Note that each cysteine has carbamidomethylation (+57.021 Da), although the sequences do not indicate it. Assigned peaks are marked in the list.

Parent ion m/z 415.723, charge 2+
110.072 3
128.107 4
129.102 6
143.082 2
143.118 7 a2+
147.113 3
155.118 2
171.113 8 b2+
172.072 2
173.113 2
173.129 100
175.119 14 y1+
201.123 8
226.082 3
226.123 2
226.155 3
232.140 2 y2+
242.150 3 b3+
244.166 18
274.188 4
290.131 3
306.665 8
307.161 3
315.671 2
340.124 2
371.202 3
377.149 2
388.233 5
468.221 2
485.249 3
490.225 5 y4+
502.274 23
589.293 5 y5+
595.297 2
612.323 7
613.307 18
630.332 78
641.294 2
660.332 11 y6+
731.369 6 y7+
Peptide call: VAAVEEGR
Certainty: 99%
Next best: none
Modifications: none; Molecular formula: C34H59N11O13; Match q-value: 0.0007; Precursor neutral mass: 829.431 Da; Cleavage: one end was not made by the enzyme; Residues whose order the peaks leave open: none

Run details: Species sampled: Homo sapiens. Protease for the digest: trypsin. Acquired with HCD fragmentation.